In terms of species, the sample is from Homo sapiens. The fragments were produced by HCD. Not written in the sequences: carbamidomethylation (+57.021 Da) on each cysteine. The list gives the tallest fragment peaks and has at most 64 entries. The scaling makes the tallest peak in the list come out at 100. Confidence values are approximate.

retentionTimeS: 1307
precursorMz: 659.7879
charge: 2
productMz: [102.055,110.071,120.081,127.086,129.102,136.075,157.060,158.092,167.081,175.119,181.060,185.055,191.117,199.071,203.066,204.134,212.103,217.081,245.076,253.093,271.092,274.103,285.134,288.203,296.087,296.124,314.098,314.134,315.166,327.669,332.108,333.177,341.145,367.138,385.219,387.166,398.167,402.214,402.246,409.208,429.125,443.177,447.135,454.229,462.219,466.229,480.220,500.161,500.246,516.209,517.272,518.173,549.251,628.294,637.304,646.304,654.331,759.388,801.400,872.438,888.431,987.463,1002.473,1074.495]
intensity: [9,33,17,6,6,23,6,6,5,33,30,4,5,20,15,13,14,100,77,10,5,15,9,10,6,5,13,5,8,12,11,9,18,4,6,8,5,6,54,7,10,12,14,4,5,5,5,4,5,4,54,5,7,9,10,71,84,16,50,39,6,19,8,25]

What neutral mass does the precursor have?
The value is 1317.561 Da, the product of (m/z − 1.00728) and 2.

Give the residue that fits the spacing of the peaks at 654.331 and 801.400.
The gap amounts to 147.069; the matching residue is phenylalanine (F) at residue mass 147.068.

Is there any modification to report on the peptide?
Modifications to report: none.

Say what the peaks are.
102.055 (immonium E) | 110.071 (immonium H) | 120.081 (immonium F) | 158.092 (y1-NH3) | 175.119 (y1) | 185.055 (internal SD-H2O) | 203.066 (internal SD) | 217.081 (a2) | 245.076 (b2) | 253.093 (internal HD) | 274.103 (internal SDA) | 285.134 (internal FH) | 288.203 (y2) | 314.098 (b3-H2O) | 327.669 (y5^2+) | 332.108 (b3) | 367.138 (internal HDN) | 385.219 (y3-NH3) | 402.246 (y3) | 429.125 (b4-H2O) | 447.135 (b4) | 480.220 (internal HDNL) | 500.161 (b5-H2O) | 500.246 (y4-NH3) | 517.272 (y4) | 518.173 (b5) | 637.304 (y5-NH3) | 654.331 (y5) | 801.400 (y6) | 872.438 (y7) | 987.463 (y8) | 1074.495 (y9)

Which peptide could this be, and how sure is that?
DESDAFHDNLR (99%)

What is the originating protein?
Serglycin (SRGN, P10124), residues 124 to 134.